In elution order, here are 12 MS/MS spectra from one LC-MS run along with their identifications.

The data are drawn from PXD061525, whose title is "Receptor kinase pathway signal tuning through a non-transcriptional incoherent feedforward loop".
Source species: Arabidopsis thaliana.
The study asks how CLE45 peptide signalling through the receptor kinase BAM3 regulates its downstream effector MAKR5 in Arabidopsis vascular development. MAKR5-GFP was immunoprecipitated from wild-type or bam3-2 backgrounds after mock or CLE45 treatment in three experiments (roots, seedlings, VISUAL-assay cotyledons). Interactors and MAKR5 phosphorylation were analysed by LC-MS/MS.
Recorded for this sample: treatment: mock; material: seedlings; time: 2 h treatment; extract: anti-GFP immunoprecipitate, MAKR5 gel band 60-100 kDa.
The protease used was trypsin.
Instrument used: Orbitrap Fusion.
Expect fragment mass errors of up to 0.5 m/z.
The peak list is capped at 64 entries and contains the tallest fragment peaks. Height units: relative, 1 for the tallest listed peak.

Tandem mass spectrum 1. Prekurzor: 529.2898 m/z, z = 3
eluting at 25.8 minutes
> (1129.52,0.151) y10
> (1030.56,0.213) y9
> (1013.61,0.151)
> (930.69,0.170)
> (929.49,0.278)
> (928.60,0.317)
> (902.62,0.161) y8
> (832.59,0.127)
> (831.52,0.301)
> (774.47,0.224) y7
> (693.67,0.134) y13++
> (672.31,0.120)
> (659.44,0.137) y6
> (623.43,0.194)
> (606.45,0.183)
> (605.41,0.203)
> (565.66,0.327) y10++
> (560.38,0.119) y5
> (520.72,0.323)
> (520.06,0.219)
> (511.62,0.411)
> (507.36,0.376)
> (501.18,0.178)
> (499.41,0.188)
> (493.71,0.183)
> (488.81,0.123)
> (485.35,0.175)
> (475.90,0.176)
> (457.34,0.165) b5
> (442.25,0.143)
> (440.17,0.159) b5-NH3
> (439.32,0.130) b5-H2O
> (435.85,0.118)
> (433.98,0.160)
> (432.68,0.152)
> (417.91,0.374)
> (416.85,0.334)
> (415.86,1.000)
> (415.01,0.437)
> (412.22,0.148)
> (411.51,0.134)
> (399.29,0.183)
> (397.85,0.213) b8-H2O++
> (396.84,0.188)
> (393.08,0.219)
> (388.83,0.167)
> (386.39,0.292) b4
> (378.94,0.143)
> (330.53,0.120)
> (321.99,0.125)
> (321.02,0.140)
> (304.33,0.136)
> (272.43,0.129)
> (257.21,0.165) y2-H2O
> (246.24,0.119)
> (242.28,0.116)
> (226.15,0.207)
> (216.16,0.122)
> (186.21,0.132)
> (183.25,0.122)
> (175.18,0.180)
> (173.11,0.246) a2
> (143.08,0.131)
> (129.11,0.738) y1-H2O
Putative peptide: VTNAAVQQDVDAVKK
Reliability: very strong
Measured neutral mass: 1584.848 Da
Residues the ladder does not order: V1-T2, N3-A4, D11-K15

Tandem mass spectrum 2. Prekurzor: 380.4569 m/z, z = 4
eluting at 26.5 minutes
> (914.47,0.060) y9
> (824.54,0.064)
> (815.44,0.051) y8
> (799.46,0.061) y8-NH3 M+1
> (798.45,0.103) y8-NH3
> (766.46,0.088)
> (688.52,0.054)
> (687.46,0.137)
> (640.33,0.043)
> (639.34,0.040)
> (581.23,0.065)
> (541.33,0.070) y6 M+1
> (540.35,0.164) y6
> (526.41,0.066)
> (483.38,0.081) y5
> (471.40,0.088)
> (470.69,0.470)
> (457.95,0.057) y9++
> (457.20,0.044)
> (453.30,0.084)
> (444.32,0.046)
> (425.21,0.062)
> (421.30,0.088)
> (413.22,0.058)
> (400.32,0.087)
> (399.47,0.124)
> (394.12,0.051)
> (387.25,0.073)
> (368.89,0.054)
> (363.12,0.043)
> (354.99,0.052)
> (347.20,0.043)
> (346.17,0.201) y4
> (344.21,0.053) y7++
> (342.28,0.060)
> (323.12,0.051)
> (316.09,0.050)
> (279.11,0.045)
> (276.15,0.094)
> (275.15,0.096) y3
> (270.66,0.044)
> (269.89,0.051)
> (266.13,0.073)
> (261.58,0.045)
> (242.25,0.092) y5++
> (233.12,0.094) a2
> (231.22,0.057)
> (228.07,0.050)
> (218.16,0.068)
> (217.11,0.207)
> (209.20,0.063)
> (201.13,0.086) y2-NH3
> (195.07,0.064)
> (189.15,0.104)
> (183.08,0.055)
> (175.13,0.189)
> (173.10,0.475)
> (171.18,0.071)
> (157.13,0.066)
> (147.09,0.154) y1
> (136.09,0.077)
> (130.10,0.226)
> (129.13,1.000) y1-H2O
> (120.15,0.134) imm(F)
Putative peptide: LFKSEVQFGHAGAK
Reliability: very strong
Measured neutral mass: 1517.798 Da
Residues the ladder does not order: L1-E5, G12-A13

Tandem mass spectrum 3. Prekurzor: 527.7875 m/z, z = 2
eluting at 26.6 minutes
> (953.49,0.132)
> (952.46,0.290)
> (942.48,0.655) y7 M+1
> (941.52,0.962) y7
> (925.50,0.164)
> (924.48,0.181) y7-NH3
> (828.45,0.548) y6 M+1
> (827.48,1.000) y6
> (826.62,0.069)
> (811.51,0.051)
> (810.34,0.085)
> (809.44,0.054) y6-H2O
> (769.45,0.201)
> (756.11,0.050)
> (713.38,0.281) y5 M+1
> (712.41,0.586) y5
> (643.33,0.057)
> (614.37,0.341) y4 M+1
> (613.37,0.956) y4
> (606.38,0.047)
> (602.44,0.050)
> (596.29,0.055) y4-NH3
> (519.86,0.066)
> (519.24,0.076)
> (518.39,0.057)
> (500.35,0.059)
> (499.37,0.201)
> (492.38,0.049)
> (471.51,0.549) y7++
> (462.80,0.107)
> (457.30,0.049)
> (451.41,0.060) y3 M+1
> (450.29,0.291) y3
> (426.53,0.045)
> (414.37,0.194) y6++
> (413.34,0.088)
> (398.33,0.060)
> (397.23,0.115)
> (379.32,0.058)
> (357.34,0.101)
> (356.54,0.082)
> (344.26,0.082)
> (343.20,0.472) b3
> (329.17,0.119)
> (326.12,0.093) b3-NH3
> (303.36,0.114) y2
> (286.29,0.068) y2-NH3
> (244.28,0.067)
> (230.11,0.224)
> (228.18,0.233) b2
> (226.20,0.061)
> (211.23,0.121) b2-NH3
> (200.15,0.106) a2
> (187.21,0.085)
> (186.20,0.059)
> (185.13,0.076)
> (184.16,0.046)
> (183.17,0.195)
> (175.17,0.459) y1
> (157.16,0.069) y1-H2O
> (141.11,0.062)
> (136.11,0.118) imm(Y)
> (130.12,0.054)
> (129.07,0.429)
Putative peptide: INDVYFKR
Reliability: very strong
Measured neutral mass: 1053.560 Da
Residues the ladder does not order: none

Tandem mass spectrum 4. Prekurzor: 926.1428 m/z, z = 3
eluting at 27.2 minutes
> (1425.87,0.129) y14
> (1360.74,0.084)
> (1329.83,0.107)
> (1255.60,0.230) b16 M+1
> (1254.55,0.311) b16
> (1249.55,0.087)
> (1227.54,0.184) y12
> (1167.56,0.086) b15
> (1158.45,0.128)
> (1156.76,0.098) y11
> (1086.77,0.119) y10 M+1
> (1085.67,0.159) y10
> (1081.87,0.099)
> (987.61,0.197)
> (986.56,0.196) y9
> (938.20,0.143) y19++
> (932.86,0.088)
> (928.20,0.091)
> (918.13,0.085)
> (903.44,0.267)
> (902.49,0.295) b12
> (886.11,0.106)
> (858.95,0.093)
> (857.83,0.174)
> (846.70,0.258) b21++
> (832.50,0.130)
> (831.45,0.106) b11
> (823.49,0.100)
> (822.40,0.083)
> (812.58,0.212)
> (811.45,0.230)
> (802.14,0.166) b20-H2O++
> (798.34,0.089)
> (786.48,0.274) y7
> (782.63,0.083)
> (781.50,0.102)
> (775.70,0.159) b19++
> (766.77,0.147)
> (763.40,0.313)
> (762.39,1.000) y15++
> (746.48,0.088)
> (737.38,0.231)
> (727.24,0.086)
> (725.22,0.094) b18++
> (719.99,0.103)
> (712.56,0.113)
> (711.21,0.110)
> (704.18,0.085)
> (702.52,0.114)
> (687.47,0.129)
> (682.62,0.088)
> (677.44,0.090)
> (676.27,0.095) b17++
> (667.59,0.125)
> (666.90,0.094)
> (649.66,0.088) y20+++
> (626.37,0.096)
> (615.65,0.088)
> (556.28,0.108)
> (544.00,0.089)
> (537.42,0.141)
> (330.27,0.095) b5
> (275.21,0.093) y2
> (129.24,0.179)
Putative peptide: ASGGGGGGDSKAPPASPPTAAVEAPVSVEKK
Reliability: strong
Measured neutral mass: 2775.407 Da
Residues the ladder does not order: A1-G5, G6-K11, P13-A15, E23-A24, P25-E29

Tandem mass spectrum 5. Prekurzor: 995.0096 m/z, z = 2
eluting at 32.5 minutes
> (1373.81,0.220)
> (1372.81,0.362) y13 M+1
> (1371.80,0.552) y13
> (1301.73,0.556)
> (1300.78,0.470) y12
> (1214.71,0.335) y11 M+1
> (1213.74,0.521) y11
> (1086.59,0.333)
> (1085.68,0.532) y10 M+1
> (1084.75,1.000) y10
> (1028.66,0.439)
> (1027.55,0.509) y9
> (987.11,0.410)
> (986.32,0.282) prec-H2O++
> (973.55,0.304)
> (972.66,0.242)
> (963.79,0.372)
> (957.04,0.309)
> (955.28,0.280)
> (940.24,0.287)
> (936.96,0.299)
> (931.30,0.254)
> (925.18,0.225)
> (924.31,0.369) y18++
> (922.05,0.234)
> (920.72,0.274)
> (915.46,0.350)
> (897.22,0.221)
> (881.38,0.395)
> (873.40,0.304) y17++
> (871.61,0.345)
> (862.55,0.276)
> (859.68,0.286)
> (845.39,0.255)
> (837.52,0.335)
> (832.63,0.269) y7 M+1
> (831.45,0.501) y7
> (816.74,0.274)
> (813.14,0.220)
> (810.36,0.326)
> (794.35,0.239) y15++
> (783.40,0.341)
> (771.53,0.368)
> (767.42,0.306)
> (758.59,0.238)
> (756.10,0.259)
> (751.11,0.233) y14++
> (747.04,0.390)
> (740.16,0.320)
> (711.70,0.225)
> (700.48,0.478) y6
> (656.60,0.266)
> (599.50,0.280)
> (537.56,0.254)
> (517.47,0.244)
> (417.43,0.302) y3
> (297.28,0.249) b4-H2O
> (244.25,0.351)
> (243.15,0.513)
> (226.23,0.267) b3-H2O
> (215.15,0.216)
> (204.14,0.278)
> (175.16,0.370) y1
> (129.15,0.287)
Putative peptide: AATASSEASEGPVMGLINKR
Reliability: very strong
Measured neutral mass: 1988.005 Da
Residues the ladder does not order: A4-S5, P12-V13, G15-I17, N18-K19

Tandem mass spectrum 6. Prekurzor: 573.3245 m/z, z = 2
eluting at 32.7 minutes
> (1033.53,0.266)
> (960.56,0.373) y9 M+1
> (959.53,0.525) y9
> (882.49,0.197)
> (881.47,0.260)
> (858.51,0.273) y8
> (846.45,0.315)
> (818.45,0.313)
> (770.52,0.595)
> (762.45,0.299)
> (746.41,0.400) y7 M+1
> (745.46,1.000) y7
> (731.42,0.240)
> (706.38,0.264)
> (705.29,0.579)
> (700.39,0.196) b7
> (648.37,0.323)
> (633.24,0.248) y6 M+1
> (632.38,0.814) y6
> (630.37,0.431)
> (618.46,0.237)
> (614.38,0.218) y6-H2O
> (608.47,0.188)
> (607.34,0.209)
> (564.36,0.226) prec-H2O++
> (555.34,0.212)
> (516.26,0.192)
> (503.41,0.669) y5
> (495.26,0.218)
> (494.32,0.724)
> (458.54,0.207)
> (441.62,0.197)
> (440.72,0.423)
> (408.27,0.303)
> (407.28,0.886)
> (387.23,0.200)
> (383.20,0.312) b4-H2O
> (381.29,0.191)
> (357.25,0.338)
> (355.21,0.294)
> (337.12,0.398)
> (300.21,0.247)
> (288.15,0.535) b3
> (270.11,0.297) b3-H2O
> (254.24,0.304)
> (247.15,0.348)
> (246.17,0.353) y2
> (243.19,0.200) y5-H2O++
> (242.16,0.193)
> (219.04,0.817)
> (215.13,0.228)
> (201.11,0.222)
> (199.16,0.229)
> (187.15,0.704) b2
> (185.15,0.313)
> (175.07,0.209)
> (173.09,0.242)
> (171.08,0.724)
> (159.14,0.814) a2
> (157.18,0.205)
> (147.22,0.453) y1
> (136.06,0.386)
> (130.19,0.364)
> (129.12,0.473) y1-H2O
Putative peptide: EGTLLEGTVVK
Reliability: very strong
Measured neutral mass: 1144.634 Da
Residues the ladder does not order: E1-G2, T8-V9

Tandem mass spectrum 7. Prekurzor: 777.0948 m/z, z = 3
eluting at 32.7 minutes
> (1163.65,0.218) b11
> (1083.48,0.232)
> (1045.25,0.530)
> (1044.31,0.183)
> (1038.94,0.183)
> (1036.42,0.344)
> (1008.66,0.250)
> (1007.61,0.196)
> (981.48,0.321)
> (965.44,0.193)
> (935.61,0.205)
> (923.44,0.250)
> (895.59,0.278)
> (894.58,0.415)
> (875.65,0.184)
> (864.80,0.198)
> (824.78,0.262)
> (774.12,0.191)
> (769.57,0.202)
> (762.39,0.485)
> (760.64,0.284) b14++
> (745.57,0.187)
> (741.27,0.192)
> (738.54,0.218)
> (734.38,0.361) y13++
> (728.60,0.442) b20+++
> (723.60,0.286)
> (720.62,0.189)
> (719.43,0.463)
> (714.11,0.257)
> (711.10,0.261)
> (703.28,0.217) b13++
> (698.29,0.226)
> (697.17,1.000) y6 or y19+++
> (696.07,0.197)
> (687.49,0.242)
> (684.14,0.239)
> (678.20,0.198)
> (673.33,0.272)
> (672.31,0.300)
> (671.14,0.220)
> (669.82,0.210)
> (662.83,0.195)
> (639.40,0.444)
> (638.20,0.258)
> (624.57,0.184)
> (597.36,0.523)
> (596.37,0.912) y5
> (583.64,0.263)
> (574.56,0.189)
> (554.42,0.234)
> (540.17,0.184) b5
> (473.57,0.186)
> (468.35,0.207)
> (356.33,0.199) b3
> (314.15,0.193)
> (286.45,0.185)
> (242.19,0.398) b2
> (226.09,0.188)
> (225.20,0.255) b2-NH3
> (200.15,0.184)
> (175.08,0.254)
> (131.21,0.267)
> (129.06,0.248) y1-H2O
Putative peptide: LQNLAGQHSDVLENLTPPVRK
Reliability: very strong
Measured neutral mass: 2328.263 Da
Residues the ladder does not order: L1-Q2, L4-A5, G6-H8, S9-V11, L12-E13, L15-T16, P17-R20

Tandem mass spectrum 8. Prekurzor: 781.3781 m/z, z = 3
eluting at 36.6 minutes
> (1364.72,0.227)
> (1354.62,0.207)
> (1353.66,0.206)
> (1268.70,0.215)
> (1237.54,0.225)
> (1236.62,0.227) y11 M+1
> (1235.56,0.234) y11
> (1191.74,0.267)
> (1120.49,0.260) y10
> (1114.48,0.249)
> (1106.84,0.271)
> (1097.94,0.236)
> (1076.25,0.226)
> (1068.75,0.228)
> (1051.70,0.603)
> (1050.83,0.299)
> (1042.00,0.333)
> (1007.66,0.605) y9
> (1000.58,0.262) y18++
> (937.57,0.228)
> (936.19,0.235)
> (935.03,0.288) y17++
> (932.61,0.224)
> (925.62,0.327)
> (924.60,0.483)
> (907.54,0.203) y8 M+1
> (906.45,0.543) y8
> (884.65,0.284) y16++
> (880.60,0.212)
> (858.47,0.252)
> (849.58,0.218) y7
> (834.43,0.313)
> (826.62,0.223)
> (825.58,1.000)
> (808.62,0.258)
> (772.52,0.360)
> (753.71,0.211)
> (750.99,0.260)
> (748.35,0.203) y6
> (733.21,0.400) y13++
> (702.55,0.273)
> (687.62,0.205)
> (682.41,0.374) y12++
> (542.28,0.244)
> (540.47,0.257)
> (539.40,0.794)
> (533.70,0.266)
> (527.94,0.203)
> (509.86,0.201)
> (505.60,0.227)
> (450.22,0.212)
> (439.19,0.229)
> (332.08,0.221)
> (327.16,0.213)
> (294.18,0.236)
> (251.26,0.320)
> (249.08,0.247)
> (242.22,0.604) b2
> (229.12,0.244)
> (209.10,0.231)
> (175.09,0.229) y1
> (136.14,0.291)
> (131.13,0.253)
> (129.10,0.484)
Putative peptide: IQTMTTSDTKDITGTVDEVMR
Reliability: very strong
Measured neutral mass: 2341.112 Da
Residues the ladder does not order: I1-Q2, T6-D8, V16-M20

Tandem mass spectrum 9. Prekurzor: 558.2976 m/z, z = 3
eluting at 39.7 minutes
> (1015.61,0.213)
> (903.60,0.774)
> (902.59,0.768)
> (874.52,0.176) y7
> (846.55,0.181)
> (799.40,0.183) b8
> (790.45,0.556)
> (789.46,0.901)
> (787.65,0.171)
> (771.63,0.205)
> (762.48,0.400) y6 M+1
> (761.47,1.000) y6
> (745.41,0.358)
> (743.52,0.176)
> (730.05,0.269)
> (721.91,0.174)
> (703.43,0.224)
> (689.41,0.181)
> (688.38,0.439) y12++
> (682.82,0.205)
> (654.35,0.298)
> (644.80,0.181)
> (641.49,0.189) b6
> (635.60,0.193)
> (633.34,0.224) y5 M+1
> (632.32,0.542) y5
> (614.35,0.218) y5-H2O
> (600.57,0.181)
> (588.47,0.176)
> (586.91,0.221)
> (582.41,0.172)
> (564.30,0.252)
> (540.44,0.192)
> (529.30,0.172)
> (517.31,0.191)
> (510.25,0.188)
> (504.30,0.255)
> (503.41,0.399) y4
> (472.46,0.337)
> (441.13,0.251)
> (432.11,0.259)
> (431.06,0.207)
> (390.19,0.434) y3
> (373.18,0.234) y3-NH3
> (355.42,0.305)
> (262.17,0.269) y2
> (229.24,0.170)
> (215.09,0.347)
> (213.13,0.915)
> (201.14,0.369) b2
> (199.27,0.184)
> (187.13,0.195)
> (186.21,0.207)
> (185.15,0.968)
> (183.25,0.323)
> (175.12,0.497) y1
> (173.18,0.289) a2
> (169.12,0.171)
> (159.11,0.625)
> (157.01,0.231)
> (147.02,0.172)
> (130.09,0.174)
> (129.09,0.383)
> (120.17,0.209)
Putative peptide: ISPITESAIEELQSR
Reliability: very strong
Measured neutral mass: 1671.871 Da
Residues the ladder does not order: I1-S2, I4-E6, S7-A8

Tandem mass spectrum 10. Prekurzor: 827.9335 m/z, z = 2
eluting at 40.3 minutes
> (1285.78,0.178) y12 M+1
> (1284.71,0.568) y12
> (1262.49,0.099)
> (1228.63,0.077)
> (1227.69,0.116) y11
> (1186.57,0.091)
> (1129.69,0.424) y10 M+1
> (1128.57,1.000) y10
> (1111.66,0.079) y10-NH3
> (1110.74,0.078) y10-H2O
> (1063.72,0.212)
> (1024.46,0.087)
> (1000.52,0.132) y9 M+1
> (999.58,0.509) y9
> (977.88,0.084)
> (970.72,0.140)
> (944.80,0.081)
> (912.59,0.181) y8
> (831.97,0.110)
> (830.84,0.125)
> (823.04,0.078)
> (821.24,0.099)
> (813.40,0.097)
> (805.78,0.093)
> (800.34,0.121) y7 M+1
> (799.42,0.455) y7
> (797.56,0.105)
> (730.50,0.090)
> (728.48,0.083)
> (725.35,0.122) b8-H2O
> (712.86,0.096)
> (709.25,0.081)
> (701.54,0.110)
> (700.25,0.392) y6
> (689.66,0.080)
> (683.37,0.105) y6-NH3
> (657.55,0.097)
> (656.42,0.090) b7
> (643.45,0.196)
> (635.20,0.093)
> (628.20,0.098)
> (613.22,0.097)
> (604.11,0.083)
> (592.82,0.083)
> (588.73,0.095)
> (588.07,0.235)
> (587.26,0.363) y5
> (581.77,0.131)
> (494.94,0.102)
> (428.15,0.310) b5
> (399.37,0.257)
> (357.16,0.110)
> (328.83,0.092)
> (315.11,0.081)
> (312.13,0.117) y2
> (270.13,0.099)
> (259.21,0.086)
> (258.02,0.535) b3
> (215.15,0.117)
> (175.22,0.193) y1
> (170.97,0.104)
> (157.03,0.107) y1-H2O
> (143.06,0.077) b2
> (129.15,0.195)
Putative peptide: AADLGVESIVIGMSHR
Reliability: very strong
Measured neutral mass: 1653.852 Da
Residues the ladder does not order: G12-S14

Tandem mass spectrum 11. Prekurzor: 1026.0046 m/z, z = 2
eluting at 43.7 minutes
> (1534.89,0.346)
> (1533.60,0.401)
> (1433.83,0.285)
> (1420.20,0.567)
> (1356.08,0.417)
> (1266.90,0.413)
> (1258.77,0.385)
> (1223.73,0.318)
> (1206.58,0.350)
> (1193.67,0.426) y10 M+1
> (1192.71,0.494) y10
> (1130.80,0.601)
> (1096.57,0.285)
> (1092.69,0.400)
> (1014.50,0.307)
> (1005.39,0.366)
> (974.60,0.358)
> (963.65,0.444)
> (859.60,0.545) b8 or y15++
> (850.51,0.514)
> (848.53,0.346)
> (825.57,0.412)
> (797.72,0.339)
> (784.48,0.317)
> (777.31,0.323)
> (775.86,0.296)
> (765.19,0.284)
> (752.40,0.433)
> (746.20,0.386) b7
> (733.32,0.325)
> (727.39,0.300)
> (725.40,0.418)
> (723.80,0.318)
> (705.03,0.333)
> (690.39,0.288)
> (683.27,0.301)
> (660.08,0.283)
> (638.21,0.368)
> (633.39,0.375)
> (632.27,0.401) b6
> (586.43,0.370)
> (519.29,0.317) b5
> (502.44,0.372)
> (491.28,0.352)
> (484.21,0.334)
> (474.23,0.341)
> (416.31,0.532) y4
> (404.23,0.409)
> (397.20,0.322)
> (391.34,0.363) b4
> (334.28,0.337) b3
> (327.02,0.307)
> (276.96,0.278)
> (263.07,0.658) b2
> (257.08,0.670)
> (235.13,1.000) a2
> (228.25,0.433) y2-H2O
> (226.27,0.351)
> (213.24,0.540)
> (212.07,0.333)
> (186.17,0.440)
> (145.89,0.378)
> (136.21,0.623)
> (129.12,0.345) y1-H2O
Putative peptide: DFAGQINLNTNNM[Oxidation]WGIVK
Reliability: strong
Measured neutral mass: 2049.995 Da
Residues the ladder does not order: D1-F2, N9-W14, G15-K18

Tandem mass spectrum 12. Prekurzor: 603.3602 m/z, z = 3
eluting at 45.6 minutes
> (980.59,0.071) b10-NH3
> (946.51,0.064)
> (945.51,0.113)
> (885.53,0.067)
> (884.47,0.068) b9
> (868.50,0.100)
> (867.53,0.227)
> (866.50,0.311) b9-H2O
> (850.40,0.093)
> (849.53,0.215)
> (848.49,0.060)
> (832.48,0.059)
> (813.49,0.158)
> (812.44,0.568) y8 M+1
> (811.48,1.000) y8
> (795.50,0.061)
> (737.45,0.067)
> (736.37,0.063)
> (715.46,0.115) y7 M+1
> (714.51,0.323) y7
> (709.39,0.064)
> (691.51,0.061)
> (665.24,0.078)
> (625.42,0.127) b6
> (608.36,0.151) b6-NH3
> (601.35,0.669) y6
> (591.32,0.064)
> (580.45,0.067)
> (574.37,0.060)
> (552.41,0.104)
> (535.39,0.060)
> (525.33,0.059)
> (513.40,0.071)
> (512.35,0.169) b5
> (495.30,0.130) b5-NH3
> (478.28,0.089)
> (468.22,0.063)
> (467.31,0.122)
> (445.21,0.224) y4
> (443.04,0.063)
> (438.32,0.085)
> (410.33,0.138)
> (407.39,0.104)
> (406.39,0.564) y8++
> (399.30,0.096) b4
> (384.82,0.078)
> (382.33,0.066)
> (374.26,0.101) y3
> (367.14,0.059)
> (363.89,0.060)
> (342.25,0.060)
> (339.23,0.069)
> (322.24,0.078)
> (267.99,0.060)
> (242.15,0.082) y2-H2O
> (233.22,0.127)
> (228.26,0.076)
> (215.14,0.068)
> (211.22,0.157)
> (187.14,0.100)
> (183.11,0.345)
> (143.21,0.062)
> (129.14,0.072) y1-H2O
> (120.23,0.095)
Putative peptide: LGNNLLTGTIPLGVANLK
Reliability: very strong
Measured neutral mass: 1807.059 Da
Residues the ladder does not order: L1-N4, T7-T9, G13-V14, N16-K18